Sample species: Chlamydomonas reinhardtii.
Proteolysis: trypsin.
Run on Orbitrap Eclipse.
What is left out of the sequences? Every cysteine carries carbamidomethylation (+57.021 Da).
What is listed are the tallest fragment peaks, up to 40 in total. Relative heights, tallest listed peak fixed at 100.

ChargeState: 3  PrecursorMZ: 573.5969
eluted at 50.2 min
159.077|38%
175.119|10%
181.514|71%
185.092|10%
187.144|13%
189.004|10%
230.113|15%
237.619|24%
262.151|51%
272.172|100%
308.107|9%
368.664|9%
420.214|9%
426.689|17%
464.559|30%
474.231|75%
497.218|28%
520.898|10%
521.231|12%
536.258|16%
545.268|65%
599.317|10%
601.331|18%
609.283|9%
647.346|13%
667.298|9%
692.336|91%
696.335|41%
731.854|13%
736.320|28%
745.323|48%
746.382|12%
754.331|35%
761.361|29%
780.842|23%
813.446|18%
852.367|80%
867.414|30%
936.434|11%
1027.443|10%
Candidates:
1. GHNGGIMSLCFAPDSR 99%
PTMs: only the fixed ones; Chemical formula: C71H111N23O23S2; Calculated mass: 1717.7665 Da; Precursor error: +1.4 ppm; Explained intensity: 49%; Bonds covered: 9 of 15; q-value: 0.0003; Residues the ladder does not order: G1-I6, P13-D14
Peak identities: 175.119 y1; 237.619 y4(2+); 262.151 y2; 308.107 internal CF; 368.664 b8-18(2+); 426.689 y7(2+); 474.231 y4; 536.258 b6; 545.268 y5; 667.298 b7; 692.336 y6; 736.320 b8-18; 754.331 b8; 852.367 y7; 867.414 b9; 1027.443 b10